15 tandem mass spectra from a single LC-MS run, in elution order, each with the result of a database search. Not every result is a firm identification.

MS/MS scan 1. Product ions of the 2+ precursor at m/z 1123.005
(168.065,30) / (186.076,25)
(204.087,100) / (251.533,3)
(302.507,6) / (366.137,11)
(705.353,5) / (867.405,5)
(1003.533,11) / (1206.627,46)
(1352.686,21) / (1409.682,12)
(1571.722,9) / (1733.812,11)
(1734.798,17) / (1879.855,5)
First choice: not identified

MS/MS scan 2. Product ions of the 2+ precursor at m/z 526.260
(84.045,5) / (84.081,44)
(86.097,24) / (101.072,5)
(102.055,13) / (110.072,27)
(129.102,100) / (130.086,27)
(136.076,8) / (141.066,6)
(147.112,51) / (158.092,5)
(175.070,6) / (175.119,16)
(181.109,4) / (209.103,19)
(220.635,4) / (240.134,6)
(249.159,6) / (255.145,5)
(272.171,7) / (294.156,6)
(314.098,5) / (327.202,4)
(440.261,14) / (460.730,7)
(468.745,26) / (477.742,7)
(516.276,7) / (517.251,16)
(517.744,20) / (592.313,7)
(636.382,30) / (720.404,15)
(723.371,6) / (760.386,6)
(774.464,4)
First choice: unknown

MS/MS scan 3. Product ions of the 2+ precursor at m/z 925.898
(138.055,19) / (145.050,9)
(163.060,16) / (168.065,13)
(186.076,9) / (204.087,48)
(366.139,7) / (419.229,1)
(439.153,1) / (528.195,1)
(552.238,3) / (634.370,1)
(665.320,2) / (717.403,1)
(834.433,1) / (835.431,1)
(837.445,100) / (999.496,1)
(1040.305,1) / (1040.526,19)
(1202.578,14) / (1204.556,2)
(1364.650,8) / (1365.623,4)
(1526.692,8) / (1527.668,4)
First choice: TDFQYASEPM[Oxidation]LDFDR
Est. probability: 60%
Matched peaks: 552.24 y4, 665.32 y5

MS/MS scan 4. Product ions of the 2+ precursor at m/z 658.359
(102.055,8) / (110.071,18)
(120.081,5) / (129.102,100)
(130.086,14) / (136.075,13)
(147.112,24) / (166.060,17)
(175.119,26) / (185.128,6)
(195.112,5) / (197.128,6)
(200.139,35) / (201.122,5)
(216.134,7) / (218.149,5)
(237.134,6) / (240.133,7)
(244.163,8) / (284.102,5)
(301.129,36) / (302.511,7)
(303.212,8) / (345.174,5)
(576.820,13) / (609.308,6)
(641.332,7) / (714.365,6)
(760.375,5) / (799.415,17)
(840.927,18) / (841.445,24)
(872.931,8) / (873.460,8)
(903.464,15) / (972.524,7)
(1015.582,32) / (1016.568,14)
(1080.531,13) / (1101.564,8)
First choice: no peptide assigned

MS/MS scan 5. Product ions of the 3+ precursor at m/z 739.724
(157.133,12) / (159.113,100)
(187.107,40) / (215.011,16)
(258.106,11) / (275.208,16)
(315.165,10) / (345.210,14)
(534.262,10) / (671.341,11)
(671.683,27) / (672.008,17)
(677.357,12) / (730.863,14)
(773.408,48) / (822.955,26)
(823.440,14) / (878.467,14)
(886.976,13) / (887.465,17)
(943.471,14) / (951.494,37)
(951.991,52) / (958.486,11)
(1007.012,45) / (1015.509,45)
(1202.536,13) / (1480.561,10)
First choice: no peptide assigned

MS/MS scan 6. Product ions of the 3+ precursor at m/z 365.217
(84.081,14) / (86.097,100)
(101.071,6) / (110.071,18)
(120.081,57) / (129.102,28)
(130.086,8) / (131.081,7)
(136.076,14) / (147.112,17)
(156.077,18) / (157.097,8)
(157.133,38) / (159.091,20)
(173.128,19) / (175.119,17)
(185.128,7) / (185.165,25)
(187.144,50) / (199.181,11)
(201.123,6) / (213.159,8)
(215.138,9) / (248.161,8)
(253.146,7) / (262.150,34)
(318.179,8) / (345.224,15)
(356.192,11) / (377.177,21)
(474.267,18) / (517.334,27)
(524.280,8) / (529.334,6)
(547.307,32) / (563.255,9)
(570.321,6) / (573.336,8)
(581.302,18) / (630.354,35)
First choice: no confident match

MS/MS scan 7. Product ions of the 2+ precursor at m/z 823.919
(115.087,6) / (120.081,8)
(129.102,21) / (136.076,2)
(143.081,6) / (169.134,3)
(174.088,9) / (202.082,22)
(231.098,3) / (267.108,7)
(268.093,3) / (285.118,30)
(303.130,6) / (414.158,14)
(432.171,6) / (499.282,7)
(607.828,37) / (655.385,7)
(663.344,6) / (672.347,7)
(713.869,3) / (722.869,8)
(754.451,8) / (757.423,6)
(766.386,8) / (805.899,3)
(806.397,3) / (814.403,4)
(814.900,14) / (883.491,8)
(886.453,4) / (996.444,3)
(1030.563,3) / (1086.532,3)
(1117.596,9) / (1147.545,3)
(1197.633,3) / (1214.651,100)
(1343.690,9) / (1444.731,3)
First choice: no peptide assigned
Part of the spectrum fits: NSTEPSFEVRPTGPK, charge 2, m/z 823.41; its peaks: 202.08 b2, 303.13 b3, 432.17 b4, 655.39 y6, 754.45 y7, 1030.56 y9, 1117.60 y10, 1147.55 b10, 1214.65 y11, 1343.69 y12

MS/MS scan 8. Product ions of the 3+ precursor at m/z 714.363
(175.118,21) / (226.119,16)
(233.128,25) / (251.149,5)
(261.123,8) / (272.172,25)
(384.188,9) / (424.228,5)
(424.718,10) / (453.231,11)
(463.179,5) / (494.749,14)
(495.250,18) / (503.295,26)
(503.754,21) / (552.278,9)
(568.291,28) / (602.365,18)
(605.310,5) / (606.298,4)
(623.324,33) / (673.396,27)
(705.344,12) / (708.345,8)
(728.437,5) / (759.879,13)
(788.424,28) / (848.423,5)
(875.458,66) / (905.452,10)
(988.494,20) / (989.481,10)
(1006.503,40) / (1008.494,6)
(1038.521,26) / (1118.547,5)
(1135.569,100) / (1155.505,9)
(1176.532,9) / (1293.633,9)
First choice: unassigned

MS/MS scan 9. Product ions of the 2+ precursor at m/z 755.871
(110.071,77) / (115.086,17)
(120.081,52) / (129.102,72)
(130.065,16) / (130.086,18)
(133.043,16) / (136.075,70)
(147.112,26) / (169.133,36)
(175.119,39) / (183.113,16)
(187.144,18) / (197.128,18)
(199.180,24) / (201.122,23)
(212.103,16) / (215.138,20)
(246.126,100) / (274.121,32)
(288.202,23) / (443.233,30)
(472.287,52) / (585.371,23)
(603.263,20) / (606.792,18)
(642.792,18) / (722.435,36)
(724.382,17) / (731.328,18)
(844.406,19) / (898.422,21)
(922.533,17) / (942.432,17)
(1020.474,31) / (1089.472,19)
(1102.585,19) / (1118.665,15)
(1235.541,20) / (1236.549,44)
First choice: unknown

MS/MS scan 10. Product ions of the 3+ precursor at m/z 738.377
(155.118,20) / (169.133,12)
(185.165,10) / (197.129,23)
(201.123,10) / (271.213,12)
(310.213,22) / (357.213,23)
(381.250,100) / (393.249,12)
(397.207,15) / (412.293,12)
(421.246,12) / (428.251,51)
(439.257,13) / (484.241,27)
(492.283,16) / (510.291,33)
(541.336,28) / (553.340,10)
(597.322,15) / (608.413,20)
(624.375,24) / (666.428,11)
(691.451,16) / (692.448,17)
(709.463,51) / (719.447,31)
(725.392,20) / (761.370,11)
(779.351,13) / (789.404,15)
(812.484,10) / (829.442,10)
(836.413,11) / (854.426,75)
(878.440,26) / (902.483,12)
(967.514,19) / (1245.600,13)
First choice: unassigned

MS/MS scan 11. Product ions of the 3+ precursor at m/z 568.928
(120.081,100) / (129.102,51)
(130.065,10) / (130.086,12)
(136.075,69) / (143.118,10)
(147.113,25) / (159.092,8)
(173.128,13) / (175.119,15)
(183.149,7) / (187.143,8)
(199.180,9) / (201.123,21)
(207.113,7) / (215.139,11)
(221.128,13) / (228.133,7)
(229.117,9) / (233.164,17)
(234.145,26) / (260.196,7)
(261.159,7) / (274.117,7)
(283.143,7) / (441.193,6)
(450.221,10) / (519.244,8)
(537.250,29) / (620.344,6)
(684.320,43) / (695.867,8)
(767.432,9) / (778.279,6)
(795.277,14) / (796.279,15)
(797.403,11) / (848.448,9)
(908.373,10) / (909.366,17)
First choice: no reliable match

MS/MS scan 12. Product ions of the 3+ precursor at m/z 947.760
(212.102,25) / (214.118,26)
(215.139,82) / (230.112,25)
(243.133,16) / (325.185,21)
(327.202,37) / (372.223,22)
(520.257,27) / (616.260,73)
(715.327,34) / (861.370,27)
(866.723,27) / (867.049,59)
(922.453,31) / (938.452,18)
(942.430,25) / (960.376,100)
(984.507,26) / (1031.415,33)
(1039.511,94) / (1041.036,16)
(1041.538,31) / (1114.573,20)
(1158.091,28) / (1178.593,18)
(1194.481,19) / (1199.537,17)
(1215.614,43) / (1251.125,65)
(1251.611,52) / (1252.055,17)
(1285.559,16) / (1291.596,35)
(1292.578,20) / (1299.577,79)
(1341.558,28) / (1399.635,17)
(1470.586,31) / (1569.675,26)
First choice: not identified

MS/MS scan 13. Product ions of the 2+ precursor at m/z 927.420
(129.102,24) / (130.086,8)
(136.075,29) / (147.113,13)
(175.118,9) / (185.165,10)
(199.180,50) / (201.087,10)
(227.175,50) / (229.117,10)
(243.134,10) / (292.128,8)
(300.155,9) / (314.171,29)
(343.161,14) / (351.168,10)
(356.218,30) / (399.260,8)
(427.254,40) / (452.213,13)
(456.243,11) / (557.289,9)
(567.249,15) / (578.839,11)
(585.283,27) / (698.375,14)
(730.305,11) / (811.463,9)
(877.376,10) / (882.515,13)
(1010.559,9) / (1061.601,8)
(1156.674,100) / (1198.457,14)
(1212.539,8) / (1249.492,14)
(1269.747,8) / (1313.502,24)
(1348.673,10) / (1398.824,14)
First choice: no peptide assigned

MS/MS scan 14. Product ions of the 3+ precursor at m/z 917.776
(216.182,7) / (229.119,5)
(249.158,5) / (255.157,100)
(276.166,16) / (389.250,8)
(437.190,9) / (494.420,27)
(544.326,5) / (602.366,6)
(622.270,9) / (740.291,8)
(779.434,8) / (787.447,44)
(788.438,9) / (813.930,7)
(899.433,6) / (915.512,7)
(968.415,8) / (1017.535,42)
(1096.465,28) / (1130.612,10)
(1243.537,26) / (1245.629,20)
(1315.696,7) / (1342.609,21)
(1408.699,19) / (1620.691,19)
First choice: unknown
Part of the spectrum fits: HYFYELDQFVYDITEGQNVITR, charge 3, m/z 917.44; its peaks: 276.17 y2, 389.25 y3, 602.37 y5, 787.45 y7, 968.42 b7, 1017.54 y9, 1130.61 y10, 1243.54 b9, 1342.61 b10, 1408.70 y12, 1620.69 b12

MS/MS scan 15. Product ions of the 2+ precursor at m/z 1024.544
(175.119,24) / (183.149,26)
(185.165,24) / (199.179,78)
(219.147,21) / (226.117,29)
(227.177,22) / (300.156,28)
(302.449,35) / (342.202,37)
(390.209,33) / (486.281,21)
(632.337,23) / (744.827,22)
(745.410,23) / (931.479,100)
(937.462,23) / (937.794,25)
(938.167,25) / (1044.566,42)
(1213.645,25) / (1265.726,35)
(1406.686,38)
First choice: no peptide assigned

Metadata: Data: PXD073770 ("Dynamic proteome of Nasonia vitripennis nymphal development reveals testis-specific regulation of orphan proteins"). The biological source of the sample is Nasonia vitripennis. Proteomic profiling of heads, legs and testes of Nasonia vitripennis males across four successive pupal stages (white, red-eyed white, bicolor, black nymph), with a focus on testis differentiation. Each tissue and stage was sampled as three independent pools of 64 wasps. For digestion, trypsin was used. Measurements were performed with Q Exactive HF as the instrument.